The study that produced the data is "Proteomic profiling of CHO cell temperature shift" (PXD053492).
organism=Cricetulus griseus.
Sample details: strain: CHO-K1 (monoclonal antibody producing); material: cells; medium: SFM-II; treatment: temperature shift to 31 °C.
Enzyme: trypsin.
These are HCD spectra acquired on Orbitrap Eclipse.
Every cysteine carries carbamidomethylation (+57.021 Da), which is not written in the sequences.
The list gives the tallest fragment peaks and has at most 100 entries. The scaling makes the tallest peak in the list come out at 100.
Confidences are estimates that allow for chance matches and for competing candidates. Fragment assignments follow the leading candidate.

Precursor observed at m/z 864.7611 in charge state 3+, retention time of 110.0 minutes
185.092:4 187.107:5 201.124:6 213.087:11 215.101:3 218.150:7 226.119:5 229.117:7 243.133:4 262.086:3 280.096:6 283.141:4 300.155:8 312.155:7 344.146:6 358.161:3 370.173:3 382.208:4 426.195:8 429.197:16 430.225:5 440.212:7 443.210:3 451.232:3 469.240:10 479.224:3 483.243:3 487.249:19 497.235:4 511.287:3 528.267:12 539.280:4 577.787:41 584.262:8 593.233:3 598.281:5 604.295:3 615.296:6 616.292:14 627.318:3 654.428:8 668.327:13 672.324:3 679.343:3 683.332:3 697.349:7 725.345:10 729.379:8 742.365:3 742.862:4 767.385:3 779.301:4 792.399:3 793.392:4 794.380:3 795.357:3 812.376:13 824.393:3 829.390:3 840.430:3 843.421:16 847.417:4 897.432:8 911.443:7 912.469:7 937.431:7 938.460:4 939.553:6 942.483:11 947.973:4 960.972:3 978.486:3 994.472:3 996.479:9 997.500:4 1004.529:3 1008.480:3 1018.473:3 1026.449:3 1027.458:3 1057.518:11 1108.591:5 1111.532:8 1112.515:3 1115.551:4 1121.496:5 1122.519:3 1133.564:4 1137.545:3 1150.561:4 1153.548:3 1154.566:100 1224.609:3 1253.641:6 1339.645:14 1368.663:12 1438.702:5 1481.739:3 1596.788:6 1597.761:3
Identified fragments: 218.150 [y2]; 430.225 [y4]; 487.249 [y5]; 616.292 [y6]; 729.379 [y7]; 843.421 [y8]; 942.483 [y9]; 1057.518 [y10]; 1154.566 [y11]; 577.787 [y11^2]; 1253.641 [y12]; 627.318 [y12^2]; 1368.663 [y13]; 1481.739 [y14]; 1596.788 [y15]; 912.469 [y17^2]; 960.972 [y18^2]; 300.155 [b3]; 429.197 [b4]; 528.267 [b5]; 615.296 [b6]; 672.324 [b7]; 897.432 [b9]; 1111.532 [b11]; 1224.609 [b12]; 1339.645 [b13]; 1438.702 [b14]; 201.124 [y2-NH3]; 469.240 [y5-H2O]; 598.281 [y6-H2O]; 1137.545 [y11-NH3]; 978.486 [b10-H2O]; 185.092 [int. PD-CO]; 187.107 [int. VS]; 213.087 [int. PD]; 215.101 [int. VD]; 226.119 [int. PQ]; 229.117 [int. DI]; 243.133 [int. IE]; 283.141 [int. GPQ]; 312.155 [int. DVP]; 344.146 [int. DID]; 358.161 [int. DIE]; 370.173 [int. SGPQ]; 382.208 [int. GPQV]; 426.195 [int. PDVN]; 440.212 [int. PQVD]; 443.210 [int. VDID]; 539.280 [int. PDVNI]; 668.327 [int. PQVDID]
Leading candidate: ADIEVSGPQVDIDVPDVNIEGPDAK (prob. 0.99)
PTMs: none | Chemical formula: C111H178N28O43 | Monoisotopic mass: 2591.2603 Da | Explained intensity: 69% | Cleavages seen: 20 of 24 | Source protein: Neuroblast differentiation-associated protein AHNAK isoform X20 (Ahnak, A0A9J7GVT0) | Organism: Cricetulus griseus | Order not shown by the fragments: A1-I3, P22-D23, A24-K25